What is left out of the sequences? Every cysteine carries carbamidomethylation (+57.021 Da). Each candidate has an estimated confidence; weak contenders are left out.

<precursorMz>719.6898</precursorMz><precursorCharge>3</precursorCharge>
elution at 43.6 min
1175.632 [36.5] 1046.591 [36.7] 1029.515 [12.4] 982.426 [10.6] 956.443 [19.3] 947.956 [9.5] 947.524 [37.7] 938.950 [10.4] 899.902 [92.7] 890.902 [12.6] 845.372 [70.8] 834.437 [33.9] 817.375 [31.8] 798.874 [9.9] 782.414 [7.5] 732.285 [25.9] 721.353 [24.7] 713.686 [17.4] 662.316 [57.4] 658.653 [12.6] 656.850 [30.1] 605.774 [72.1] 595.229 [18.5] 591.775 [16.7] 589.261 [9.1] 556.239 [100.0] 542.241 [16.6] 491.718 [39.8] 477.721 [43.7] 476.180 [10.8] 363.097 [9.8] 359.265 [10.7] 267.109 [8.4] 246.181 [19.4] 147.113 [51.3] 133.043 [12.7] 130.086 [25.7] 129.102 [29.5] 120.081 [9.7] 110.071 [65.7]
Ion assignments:
* 147.113 = y1+
* 246.181 = y2+
* 359.265 = y3+
* 721.353 = y6+
* 834.437 = y7+
* 947.524 = y8+
* 1046.591 = y9+
* 1175.632 = y10+
* 656.850 = y11++
* 595.229 = b4+
* 732.285 = b5+
* 845.372 = b6+
* 982.426 = b7+
* 491.718 = b7++
* 556.239 = b8++
* 605.774 = b9++
* 662.316 = b10++
* 798.874 = b12++
* 899.902 = b14++
* 956.443 = b15++
* 129.102 = y1-H2O+
* 130.086 = y1-NH3+
* 890.902 = b14-H2O++
* 133.043 = a1+
* 817.375 = a6+
* 713.686 = parent-H2O+++
* 267.109 = internal-HE
* 363.097 = internal-CSD
* 476.180 = internal-LCSD
* 110.071 = Imm-H
Assignment: CYRDHLHEVLLCSDLVK
Match probability: 0.99
Formula: C93H149N27O28S2
Precursor error: -1.4 ppm
From protein: MICOS complex subunit Mic25 (Chchd6, Q91VN4)
Precursor neutral mass: 2156.048 Da
Residues whose order the peaks leave open: C1-D4, S13-D14

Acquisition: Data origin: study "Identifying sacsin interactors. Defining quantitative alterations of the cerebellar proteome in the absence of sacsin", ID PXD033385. The study's record names Homo sapiens and Mus musculus. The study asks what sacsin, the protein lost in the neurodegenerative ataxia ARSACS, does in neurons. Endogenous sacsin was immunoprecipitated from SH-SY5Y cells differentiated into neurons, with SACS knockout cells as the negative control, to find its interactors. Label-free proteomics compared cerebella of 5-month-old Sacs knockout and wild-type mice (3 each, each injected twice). Sample conditions: strain: C57BL/6; material: cerebellum; genotype: wild type; extract: whole tissue lysate (8 M urea); method: Orbitrap Exploris 480. The protein sample was treated with trypsin for digestion. Fragmentation used: HCD.